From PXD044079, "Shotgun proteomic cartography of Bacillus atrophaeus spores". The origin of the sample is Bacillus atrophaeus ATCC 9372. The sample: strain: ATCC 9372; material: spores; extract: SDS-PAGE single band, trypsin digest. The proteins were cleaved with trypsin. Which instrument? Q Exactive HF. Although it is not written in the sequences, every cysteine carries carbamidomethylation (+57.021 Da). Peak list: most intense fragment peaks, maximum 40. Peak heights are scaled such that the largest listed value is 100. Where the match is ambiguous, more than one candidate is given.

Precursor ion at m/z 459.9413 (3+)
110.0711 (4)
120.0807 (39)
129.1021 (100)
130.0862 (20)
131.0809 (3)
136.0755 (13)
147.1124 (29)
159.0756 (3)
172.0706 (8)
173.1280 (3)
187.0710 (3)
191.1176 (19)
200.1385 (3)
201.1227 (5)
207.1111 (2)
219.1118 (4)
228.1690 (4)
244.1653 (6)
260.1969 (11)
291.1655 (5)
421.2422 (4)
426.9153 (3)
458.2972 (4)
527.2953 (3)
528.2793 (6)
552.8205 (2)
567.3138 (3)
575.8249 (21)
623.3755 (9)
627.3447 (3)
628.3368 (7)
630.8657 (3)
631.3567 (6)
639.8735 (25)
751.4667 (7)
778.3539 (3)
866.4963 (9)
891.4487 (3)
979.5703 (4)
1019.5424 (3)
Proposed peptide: VKGNLDKYSLLK
Posterior probability: 0.99
Mods: none | Monoisotopic mass: 1376.8028 Da | Intensity explained: 73% | Bond coverage: 7 of 11 | Protein match: DNA-directed RNA polymerase subunit beta (rpoB, A0ABM5M3Q1) | Location: 703-714 | Organism: Bacillus atrophaeus
Peak identities: y(1)-H2O = 129.1021, y(1)-NH3 = 130.0862, imm Y = 136.0755, y(1) = 147.1124, internal GN = 172.0706, internal SL-CO = 173.1280, b(4)-H2O++ = 191.1176, internal SL = 201.1227, b(2) = 228.1690, y(2) = 260.1969, y(11)+++ = 426.9153, y(10)-NH3++ = 567.3138, y(10)++ = 575.8249, y(5) = 623.3755, b(6) = 627.3447, y(11)-H2O++ = 630.8657, y(11)-NH3++ = 631.3567, y(11)++ = 639.8735, y(6) = 751.4667, y(7) = 866.4963